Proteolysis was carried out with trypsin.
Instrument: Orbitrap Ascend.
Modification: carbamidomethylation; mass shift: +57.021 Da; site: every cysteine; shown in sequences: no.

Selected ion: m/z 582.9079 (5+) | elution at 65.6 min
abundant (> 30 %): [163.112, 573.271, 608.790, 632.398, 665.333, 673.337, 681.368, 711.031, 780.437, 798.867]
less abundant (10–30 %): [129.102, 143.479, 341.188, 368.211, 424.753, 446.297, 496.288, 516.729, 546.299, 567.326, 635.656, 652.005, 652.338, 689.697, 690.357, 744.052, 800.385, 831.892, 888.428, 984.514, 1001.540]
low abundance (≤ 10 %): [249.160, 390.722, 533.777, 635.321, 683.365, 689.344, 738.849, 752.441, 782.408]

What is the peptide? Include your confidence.
RPIEANVINKLWM[Oxidation]IALDM[Oxidation]SHGINSR
Confidence in the match: confident
Also possible: n/a

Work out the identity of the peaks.
341.19  b6(2+)
390.72  b7(2+)
496.29  b4
516.73  y9(2+)
546.30  y5
567.33  b5
573.27  y10(2+)
608.79  y11(2+)
635.32  y16(3+)
635.66  y16(3+) M+1
665.33  y12(2+)
673.34  y17(3+)
681.37  b6
711.03  y18(3+)
738.85  y13(2+)
744.05  y19(3+)
752.44  a7
780.44  b7
831.89  y14(2+)
888.43  y15(2+)